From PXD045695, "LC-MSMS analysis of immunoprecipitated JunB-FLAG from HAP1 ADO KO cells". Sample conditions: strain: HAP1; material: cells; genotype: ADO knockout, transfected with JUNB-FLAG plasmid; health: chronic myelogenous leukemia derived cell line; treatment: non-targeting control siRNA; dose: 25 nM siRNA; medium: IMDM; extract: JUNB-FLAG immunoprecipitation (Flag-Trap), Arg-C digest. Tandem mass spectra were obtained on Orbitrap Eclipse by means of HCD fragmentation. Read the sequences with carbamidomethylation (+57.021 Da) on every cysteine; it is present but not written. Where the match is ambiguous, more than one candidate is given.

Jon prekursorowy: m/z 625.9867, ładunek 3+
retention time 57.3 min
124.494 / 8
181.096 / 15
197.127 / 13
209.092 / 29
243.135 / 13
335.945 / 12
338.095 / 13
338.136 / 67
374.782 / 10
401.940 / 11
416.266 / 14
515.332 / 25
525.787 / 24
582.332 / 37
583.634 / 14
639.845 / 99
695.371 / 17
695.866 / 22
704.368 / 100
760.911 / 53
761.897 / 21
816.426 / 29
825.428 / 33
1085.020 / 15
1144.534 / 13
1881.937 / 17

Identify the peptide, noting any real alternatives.
EPELEDLTRYDVGAIR - 0.99

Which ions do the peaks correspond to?
m/z 209.092: b2-H2O
m/z 243.135: internal-EL
m/z 338.136: b3-H2O
m/z 416.266: y4
m/z 515.332: y5
m/z 525.787: y9++
m/z 582.332: y10++
m/z 639.845: y11++
m/z 704.368: y12++
m/z 760.911: y13++
m/z 816.426: y14-H2O++
m/z 825.428: y14++